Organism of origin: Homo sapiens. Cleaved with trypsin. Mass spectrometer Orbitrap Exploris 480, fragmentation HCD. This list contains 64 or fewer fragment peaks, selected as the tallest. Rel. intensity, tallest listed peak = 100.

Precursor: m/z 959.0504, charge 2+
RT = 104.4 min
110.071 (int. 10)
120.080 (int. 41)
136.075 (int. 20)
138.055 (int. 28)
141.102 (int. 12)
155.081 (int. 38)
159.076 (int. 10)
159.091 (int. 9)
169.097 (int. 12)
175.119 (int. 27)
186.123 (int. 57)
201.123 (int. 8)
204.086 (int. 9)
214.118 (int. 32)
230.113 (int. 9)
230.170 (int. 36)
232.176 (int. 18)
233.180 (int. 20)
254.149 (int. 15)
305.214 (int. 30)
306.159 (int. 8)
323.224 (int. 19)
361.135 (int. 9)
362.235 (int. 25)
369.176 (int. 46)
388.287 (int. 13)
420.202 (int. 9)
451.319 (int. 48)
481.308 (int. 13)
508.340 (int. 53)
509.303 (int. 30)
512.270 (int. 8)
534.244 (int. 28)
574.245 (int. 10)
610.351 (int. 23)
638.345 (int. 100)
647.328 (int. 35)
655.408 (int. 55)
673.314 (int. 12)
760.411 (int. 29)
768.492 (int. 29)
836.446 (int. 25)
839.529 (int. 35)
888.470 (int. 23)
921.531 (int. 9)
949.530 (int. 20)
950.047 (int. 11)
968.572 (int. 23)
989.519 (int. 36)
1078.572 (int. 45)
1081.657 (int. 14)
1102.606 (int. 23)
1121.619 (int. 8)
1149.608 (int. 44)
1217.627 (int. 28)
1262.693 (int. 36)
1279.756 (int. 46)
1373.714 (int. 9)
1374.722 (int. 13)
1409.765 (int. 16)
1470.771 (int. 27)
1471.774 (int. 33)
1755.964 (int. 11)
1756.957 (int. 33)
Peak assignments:
451.319	y1
508.340	y2
655.408	y3
768.492	y4
839.529	y5
968.572	y6
1081.657	y7
1279.756	y9
362.235	b1
509.303	b2
638.345	b3
836.446	b5
949.530	b6
1078.572	b7
1149.608	b8
1262.693	b9
1409.765	b10
481.308	a2
610.351	a3
921.531	a6
1121.619	a8
950.047	precursor-H2O^2
512.270	internal PTLEA
120.080	F immonium
305.214	whole tag
Hits: {"[TMTpro]-GFEPTLEALFGK[TMTpro]": "confident"}
Mass error: -2.2 ppm | Cleavages seen: 10 of 11 | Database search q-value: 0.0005 | Protein match: Apolipoprotein B-100 (APOB, P04114) | Neutral mass: 1916.086 Da | Residues the ladder does not order: P4-T5